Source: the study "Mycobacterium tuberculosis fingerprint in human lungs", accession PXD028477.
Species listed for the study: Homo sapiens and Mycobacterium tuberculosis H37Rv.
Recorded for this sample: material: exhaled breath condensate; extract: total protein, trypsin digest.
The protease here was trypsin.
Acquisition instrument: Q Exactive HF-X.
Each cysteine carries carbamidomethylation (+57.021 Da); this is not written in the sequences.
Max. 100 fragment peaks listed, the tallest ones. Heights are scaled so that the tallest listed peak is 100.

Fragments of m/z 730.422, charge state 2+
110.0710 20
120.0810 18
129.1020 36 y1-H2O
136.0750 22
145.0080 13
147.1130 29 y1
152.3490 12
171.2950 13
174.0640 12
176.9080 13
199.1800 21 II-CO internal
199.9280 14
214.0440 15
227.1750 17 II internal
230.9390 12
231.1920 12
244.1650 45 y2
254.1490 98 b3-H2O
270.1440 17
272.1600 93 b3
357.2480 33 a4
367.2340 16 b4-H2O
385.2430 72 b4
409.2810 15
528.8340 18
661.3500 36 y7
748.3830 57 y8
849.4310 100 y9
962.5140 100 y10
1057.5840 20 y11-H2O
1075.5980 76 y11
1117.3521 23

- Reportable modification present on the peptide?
  Negative.

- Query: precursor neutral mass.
  The neutral mass is 1458.829 Da, from (m/z − 1.00728) × 2.

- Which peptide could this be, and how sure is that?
  #1 ASIIILTSGTTGTPK, almost certain, 99%

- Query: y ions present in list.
  y1, y2, y7, y8, y9, y10 and y11.

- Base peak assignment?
  The m/z 962.5140 peak is y10, meaning the last 10 residues (LTSGTTGTPK), charge 1+.

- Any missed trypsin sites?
  None present.

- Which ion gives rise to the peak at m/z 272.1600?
  The signal at m/z 272.1600 is annotated b3: the first 3 residues (ASI), charge 1+.